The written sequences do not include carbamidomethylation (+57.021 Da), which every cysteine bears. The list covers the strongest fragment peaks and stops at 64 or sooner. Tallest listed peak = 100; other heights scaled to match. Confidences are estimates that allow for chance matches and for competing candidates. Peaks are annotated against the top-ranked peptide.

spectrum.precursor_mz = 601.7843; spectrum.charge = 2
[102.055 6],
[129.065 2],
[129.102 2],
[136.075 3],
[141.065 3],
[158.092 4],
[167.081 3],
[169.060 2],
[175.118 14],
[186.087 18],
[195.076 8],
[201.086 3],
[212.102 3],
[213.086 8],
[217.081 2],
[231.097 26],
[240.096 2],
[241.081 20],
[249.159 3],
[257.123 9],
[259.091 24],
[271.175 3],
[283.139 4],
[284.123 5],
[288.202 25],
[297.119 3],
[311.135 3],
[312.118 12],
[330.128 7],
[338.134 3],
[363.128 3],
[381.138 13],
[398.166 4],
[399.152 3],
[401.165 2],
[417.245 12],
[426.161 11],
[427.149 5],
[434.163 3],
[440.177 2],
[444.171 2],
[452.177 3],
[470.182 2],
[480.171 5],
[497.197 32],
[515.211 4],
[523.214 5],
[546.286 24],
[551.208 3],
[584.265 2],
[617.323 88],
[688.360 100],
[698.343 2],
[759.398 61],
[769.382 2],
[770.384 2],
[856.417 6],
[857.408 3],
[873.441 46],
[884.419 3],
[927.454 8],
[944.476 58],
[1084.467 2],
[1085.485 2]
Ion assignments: 175.118 = y1 +R, 288.202 = y2 +I, 417.245 = y3 +E, 546.286 = y4 +E, 617.323 = y5 +A, 688.360 = y6 +A, 759.398 = y7 +A, 873.441 = y8 +N, 944.476 = y9 +A, 259.091 = b2 +EE, 330.128 = b3 +A, 444.171 = b4 +N, 515.211 = b5 +A, 158.092 = y1-NH3, 271.175 = y2-NH3, 856.417 = y8-NH3, 927.454 = y9-NH3, 241.081 = b2-H2O, 312.118 = b3-H2O, 426.161 = b4-H2O, 427.149 = b4-NH3, 497.197 = b5-H2O, 102.055 = a1, 231.097 = a2, 186.087 = AN internal, 201.086 = EA internal, 257.123 = ANA internal, 401.165 = AAEE internal
Rank 1: EEANAAAEEIR
P(correct): 0.99
Monoisotopic mass: 1201.5575 Da | Matched intensity: 84% | Bond coverage: 9 of 10 | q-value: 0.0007 | Precursor neutral mass: 1201.554 Da

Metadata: Enzyme used for proteolysis: trypsin. Acquisition instrument: Orbitrap Fusion Lumos.